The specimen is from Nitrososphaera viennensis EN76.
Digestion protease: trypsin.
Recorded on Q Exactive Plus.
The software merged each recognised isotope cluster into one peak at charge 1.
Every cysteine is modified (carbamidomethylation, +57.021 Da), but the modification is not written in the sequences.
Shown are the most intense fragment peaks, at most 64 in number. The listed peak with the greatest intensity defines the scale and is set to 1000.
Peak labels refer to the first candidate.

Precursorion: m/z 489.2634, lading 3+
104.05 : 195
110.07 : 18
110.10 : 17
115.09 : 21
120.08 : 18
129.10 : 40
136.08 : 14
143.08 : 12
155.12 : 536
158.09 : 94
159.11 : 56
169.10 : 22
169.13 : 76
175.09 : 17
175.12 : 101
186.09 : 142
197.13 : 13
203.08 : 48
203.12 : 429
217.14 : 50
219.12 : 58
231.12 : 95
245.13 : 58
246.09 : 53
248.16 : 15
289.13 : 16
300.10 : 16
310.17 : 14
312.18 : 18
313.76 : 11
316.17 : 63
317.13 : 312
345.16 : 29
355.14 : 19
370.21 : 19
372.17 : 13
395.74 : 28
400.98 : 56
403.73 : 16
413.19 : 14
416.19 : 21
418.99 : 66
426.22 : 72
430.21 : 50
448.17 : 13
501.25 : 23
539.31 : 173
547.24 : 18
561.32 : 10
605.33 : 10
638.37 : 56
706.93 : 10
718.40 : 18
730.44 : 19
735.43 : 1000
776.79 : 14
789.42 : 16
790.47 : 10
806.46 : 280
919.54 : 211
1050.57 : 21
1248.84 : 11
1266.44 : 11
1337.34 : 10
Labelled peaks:
- 175.12: y1
- 312.18: y2
- 426.22: y3
- 539.31: y4
- 638.37: y5
- 735.43: y6
- 806.46: y7
- 403.73: y7^2
- 919.54: y8
- 231.12: b2
- 345.16: b3
- 416.19: b4
- 547.24: b5
- 158.09: y1-NH3
- 718.40: y6-NH3
- 203.12: a2
- 169.10: int. AP
- 169.13: int. PV-CO
- 175.09: int. AM-CO
- 186.09: int. NA
- 197.13: int. PV
- 203.08: int. AM
- 217.14: int. ML-CO
- 245.13: int. ML
- 246.09: int. MN
- 316.17: int. AML
- 317.13: int. MNA
- 430.21: int. NAML
- 448.17: int. MNAM
- 104.05: imm. M
- 110.07: imm. H
Match: VMNAMLAPVINHR
Probability correct: 99%
Also possible: -
Molecular formula: C63H108N20O16S2
Mass error: -0.7 ppm
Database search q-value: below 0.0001
Protein's organism: Nitrososphaera viennensis
Precursor neutral mass: 1464.768 Da
Order not fixed by the main ion series: V1-M2